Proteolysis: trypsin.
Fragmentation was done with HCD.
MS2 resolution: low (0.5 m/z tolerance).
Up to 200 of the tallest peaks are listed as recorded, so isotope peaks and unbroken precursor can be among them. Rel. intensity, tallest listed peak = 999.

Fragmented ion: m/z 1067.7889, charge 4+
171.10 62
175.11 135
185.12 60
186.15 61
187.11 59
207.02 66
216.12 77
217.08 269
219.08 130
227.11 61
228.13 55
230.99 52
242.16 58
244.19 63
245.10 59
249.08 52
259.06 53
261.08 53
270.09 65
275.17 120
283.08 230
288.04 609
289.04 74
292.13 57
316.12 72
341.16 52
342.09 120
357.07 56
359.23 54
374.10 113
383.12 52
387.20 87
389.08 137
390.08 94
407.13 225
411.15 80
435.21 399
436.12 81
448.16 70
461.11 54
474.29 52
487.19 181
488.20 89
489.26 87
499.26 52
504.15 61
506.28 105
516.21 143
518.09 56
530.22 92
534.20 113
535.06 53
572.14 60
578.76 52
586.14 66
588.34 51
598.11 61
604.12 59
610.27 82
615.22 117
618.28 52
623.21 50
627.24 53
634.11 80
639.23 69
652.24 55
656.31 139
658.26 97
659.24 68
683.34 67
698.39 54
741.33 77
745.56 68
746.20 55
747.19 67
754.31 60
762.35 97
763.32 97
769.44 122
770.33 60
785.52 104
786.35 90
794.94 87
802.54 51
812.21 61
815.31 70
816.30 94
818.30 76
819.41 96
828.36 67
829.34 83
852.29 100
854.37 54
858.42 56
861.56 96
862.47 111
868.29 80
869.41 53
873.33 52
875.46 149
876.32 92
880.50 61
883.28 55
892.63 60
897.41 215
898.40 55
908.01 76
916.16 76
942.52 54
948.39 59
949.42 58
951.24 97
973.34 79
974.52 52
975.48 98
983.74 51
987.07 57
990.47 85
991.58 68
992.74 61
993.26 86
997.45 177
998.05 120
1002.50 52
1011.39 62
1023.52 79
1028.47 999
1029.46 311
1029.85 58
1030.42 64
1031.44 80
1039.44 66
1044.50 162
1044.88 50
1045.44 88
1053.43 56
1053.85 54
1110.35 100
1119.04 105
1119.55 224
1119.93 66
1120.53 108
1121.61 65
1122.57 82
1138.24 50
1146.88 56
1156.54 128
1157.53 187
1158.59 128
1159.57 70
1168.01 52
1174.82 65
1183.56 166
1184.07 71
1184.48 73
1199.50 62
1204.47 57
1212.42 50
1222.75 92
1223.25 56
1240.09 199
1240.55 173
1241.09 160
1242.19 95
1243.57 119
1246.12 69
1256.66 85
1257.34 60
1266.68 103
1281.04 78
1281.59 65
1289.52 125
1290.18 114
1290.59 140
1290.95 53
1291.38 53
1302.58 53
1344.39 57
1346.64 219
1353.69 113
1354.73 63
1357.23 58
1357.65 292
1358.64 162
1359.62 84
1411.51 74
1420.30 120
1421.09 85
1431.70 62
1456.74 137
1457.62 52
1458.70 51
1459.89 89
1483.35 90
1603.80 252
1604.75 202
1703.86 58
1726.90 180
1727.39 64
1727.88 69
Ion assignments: 175.11 is y(1) +R | 383.12 is y(3) +AH | 530.22 is y(4) +F | 658.26 is y(5) +Q | 818.30 is y(6) +C(+57.02) | 1028.47 is y(8) +PI | 1156.54 is y(9) +K | 1243.57 is y(10) +S | 1357.65 is y(11) +N | 1456.74 is y(12) +V | 1603.80 is y(13) +F | 997.45 is y(16)++ +YQV | 1119.04 is y(18)++ +NE | 1183.56 is y(19)++ +E | 1240.09 is y(20)++ +L | 1289.52 is y(21)++ +V | 1346.64 is y(22)++ +L | 1726.90 is y(28)++ | 217.08 is b(2) +TD | 288.04 is b(3) +A | 435.21 is b(4) +F | 534.20 is b(5) +V | 816.30 is b(8) +PGQ | 1302.58 is b(12) | 270.09 is b(3)-H2O | 516.21 is b(5)-H2O | 407.13 is a(4) | 506.28 is a(5) | 436.12 is b(4) M+1 | 535.06 is b(5) M+1 | 1029.46 is y(8) M+1 | 1358.64 is y(11) M+1 | 1457.62 is y(12) M+1
Hits: {"TDAFVPGQPFELQFLVLENEYQVFVNSKPIC(+57.02)QFAHR": 0.99}
Matched intensity: 32%; Bonds covered: 23 of 35; Termini: one end was not made by the enzyme; Stretches of unproven order: T1-D2, P6-Q8, P9-L12, Q13-F14, N19-E20, Y21-V23, P29-I30, A34-H35